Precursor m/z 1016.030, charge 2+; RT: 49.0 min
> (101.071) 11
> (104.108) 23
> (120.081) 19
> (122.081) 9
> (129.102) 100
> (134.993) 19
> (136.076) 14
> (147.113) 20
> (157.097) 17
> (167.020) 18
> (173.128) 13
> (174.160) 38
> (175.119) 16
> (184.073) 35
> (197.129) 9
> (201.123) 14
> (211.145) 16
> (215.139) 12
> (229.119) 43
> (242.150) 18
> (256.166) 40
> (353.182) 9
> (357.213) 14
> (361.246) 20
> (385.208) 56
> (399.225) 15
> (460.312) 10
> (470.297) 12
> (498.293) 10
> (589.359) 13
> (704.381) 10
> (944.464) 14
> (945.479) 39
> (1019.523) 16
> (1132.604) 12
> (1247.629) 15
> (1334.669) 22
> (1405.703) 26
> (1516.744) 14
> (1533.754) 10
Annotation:
- y1, 147.113
- y3, 361.246
- y4, 460.312
- y5, 589.359
- y6, 704.381
- y9, 1019.523
- y10, 1132.604
- y11, 1247.629
- y12, 1334.669
- y13, 1405.703
- y14, 1533.754
- b2, 157.097
- b3, 256.166
- b4, 385.208
- b5, 498.293
- y14-NH3, 1516.744
- a2, 129.102
- a4, 357.213
- a5, 470.297
- int(LS-CO), 173.128
- int(TI-H2O), 197.129
- int(LS), 201.123
- int(TI), 215.139
- int(VE), 229.119
- int(IQ), 242.150
- immonium Q, 101.071
What it could be:
#1 GVVEIQASDLSEVDEVTIK (99%)
PTMs: none
Molecular formula: C87H147N21O34
Matched intensity: 66%
Bond coverage: 14 of 18
Protein match: ADF-H domain-containing protein (BOX15_Mlig023025g2, A0A267GWC8)
Organism: Macrostomum lignano
Residues the ladder does not order: G1-V2, S11-V13, T17-I18

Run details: The sample derives from Macrostomum lignano. Sample details: strain: DV1. The peptides result from digestion with trypsin. Acquired on Q Exactive with HCD.